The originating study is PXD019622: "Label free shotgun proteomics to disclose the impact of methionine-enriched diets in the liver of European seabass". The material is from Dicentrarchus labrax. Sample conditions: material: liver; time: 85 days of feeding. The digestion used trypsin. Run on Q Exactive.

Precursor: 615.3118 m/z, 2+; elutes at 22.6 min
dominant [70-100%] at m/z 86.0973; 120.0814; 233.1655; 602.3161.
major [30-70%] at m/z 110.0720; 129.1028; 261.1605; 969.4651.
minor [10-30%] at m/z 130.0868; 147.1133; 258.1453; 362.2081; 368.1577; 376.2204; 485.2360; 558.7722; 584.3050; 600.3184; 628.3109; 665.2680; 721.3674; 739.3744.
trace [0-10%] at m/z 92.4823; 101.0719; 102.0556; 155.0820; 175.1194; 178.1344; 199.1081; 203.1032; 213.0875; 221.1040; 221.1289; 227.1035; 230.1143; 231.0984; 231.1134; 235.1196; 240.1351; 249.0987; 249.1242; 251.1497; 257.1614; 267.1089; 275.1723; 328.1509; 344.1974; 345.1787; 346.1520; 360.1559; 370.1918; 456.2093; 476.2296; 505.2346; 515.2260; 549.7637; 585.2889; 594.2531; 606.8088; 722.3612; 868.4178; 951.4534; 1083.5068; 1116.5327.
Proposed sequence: LFTEHPETQK, 99%
Modifications: none
Molecular formula: C55H84N14O18
Monoisotopic mass: 1228.6088 Da
From protein: Myoglobin (mb, A0A8C4ER11)
Location: 29-38
Organism: Dicentrarchus labrax
Measured neutral mass: 1228.609 Da
Stretches of unproven order: P6-E7
Peak assignments: 86.0973 imm L/I, 101.0719 imm Q, 102.0556 imm E, 110.0720 imm H, 120.0814 imm F, 129.1028 y1-H2O, 130.0868 y1-NH3, 147.1133 y1, 199.1081 internal PE-CO, 203.1032 internal TE-CO, 213.0875 internal TE-H2O, 221.1289 internal FT-CO, 227.1035 internal PE, 230.1143 internal TQ, 231.0984 internal TE, 231.1134 internal FT-H2O, 233.1655 a2, 235.1196 internal HP, 249.0987 internal EH-H2O, 249.1242 internal FT, 257.1614 y2-H2O, 258.1453 y2-NH3, 261.1605 b2, 267.1089 internal EH, 275.1723 y2, 328.1509 internal PET, 344.1974 b3-H2O, 362.2081 b3, 368.1577 internal TEH, 370.1918 y6²⁺, 376.2204 y3, 456.2093 internal PETQ, 476.2296 y8-H2O²⁺, 485.2360 y8²⁺, 515.2260 internal FTEH, 549.7637 y9-H2O²⁺, 558.7722 y9²⁺, 584.3050 y5-H2O, 585.2889 y5-NH3, 600.3184 a5, 602.3161 y5, 628.3109 b5, 721.3674 y6-H2O, 739.3744 y6, 868.4178 y7, 951.4534 y8-H2O, 969.4651 y8, 1083.5068 b9, 1116.5327 y9